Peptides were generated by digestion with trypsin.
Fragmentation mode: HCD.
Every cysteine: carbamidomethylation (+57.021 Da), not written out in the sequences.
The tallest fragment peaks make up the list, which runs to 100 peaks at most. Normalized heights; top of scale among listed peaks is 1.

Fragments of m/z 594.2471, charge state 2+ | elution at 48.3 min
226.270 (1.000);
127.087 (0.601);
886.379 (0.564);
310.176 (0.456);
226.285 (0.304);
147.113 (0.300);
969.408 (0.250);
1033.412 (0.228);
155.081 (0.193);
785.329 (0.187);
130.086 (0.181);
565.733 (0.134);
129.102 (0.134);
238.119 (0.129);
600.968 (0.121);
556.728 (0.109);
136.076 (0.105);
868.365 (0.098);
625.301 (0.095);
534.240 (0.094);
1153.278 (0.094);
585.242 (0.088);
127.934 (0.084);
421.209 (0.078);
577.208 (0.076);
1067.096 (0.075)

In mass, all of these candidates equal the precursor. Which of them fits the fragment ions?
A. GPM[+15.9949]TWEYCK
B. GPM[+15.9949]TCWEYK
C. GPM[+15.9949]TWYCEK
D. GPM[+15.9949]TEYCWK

Final answer: B, GPM[+15.9949]TCWEYK.

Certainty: 99%
Fragment matches:
127.087 a(2)+
129.102 y(1)-H2O+
130.086 y(1)-NH3+
136.076 imm. Y
147.113 y(1)+
155.081 b(2)+
238.119 b(3)-CH4SO+
310.176 y(2)+
421.209 y(3)-H2O+
556.728 y(8)-H2O++
565.733 y(8)++
577.208 int TCWE
585.242 precursor-H2O++
625.301 y(4)+
785.329 y(5)+
868.365 y(6)-H2O+
886.379 y(6)+
969.408 y(7)-CH4SO+
1033.412 y(7)+